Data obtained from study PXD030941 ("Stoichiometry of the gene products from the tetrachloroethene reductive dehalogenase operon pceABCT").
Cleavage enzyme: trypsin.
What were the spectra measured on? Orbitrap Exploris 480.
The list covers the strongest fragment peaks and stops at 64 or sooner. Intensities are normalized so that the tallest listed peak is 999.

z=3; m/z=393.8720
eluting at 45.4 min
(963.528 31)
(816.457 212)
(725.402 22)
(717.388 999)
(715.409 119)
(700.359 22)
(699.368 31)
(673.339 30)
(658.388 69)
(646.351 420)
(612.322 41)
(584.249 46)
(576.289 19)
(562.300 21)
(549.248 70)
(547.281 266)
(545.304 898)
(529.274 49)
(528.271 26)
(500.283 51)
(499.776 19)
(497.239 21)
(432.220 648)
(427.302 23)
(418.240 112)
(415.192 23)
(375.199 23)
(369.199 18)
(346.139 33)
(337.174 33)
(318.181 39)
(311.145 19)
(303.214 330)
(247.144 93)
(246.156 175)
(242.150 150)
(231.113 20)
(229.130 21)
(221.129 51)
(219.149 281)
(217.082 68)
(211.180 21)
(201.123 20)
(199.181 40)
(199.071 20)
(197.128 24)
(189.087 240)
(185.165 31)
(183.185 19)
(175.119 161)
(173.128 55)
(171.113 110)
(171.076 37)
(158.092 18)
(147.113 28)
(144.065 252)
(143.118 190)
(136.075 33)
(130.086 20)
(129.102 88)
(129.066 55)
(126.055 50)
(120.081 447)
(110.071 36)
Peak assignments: y1 at 175.119, y2 at 303.214, y3 at 418.240, y4 at 547.281, y5 at 646.351, y6 at 717.388, y7 at 816.457, y8 at 963.528, b2 at 217.082, y1-NH3 at 158.092, y4-H2O at 529.274, y6-NH3 at 700.359, b2-H2O at 199.071, b3-H2O at 346.139, a2 at 189.087, VA-CO internal at 143.118, VA internal at 171.113, FV-CO internal at 219.149, FV internal at 247.144, FVA internal at 318.181, immonium F at 120.081
Best match: DTFVAVEDKR
How sure: very strong
Modifications: none
Formula: C51H82N14O18
Calculated mass: 1178.5932 Da
Mass error: +0.9 ppm
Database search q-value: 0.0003
Precursor neutral mass: 1178.594 Da
Order not fixed by the main ion series: D1-T2